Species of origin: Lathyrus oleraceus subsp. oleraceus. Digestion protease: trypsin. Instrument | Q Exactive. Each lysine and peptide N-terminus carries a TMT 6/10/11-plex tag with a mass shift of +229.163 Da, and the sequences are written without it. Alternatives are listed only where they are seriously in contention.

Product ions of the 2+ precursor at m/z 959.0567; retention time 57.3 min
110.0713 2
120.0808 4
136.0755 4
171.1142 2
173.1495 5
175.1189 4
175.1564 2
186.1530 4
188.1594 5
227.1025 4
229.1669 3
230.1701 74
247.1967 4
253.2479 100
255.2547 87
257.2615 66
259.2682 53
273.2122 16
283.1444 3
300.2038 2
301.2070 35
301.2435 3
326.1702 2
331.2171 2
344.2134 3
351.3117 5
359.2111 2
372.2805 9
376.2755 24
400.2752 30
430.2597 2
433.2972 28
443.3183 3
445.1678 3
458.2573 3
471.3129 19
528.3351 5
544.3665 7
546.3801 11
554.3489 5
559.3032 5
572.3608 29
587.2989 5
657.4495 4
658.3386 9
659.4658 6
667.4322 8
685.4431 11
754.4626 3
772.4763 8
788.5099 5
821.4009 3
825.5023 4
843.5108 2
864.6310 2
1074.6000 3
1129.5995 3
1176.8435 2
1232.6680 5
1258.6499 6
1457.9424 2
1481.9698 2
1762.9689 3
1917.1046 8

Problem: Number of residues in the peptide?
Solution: 15 residues.

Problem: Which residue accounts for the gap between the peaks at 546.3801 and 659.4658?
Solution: Gap of 113.0857 observed, consistent with residue mass 113.0841 for leucine or isoleucine (L/I).

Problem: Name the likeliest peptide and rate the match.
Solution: AVATISAGNDELIGK
Confidence in the match: 99%
Other possibilities: none

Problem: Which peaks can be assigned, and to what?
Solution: 230.1701 tag ion, 273.2122 a1+, 301.2070 b1+, 372.2805 a2+, 376.2755 y1+, 400.2752 b2+, 433.2972 y2+, 443.3183 a3+, 471.3129 b3+, 544.3665 a4+, 546.3801 y3+, 554.3489 b4-H2O+, 572.3608 b4+, 657.4495 a5+, 659.4658 y4+, 667.4322 b5-H2O+, 685.4431 b5+, 754.4626 b6-H2O+, 772.4763 b6+, 788.5099 y5+, 825.5023 b7-H2O+, 843.5108 b7+, 1074.6000 y8+, 1129.5995 b10+, 1232.6680 y10+, 1258.6499 b11+, 1917.1046 prec+

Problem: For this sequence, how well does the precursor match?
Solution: From the calculated m/z, 959.0565, an error of +0.2 ppm follows.

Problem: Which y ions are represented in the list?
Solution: y1, y2, y3, y4, y5, y8 and y10.

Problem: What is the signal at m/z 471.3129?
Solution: The ion at m/z 471.3129 is b3+, corresponding to the first 3 residues (AVA), charge 1+.